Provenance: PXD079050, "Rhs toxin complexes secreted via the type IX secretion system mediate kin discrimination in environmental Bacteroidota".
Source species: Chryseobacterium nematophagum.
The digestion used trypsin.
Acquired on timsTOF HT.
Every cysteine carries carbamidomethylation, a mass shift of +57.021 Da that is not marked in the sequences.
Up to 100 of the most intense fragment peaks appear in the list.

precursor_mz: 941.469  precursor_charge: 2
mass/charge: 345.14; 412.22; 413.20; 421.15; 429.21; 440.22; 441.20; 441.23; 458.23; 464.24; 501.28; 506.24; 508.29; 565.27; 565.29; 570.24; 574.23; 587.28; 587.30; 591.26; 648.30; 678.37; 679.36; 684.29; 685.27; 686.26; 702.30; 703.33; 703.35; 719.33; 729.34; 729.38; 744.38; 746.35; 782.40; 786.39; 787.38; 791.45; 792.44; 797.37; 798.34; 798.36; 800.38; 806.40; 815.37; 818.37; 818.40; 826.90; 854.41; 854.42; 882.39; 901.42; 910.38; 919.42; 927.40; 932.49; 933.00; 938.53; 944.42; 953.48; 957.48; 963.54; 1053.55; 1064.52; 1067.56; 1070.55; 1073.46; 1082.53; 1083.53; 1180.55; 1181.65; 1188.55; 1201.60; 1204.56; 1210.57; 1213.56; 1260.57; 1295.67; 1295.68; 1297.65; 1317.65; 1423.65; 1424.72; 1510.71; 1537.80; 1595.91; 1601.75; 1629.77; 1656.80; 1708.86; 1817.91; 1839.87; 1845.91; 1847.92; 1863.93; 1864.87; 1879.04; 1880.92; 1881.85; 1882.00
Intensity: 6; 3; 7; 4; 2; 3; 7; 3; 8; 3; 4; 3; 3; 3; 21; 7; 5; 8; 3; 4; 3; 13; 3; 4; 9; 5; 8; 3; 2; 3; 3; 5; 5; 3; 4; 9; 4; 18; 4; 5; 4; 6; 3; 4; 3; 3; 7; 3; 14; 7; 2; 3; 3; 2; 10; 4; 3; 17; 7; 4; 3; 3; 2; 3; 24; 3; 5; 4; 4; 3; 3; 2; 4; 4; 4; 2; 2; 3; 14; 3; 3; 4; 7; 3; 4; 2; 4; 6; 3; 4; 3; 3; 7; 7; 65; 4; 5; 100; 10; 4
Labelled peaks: 464.24 y4; 565.29 y5 +T; 678.37 y6 +L; 791.45 y7 +L; 938.53 y8 +F; 1067.56 y9 +E; 1295.67 y11 +DL; 1424.72 y12 +E; 1537.80 y13 +I; 345.14 b3 +QSE; 458.23 b4 +I; 587.28 b5 +E; 702.30 b6 +D; 815.37 b7 +L; 944.42 b8 +E; 1204.56 b10 +FL; 1317.65 b11 +L; 440.22 b4-H2O; 441.20 b4-NH3; 570.24 b5-NH3; 684.29 b6-H2O; 685.27 b6-NH3; 797.37 b7-H2O; 798.36 b7-NH3; 927.40 b8-NH3; 1073.46 b9-H2O; 787.38 a7
Peptide: QSEIEDLEFLLTETSK
Estimated confidence: 0.99
Mods: none
Elemental formula: C82H132N18O32
Calculated monoisotopic mass: 1880.9255 Da
Share of listed intensity explained: 32%
Bonds covered: 10 of 15